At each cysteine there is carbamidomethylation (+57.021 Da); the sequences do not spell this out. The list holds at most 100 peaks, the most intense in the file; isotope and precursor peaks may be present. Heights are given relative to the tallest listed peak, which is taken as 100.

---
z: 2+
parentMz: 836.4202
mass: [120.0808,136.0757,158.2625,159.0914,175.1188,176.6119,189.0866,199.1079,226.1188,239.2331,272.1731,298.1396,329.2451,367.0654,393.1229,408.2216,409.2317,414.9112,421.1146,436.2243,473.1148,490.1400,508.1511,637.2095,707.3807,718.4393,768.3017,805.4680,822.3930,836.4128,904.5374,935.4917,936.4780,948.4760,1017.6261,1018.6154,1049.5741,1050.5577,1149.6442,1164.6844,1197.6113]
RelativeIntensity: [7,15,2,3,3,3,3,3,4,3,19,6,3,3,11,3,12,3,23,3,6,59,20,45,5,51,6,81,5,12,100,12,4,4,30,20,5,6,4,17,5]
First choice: CN[-17.0265]YSFIVSPIVHPR [fair, 75%] or none of these [speculative, 25%]
Precursor neutral mass: 1670.826 Da
Fragment annotation:
175.1188  y1
272.1731  y2
409.2317  y3
718.4393  y6
805.4680  y7
904.5374  y8
1017.6261  y9
1164.6844  y10
421.1146  b3
508.1511  b4
768.3017  b6
490.1400  b4-H2O
637.2095  b5-H2O
393.1229  a3
120.0808  imm. F
136.0757  imm. Y

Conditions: Species listed for the study: Spodoptera frugiperda and Trichoplusia ni. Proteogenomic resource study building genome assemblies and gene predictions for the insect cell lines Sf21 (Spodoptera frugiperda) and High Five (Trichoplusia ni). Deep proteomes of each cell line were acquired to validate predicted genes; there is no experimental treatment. Recorded for this sample: strain: High Five; material: cells; extract: tryptic peptides, high pH reversed-phase prefractionated; method: MaxQuant Andromeda peak list, HCD FTMS. Protein cleavage by trypsin. The software merged each recognised isotope cluster into one peak at charge 1.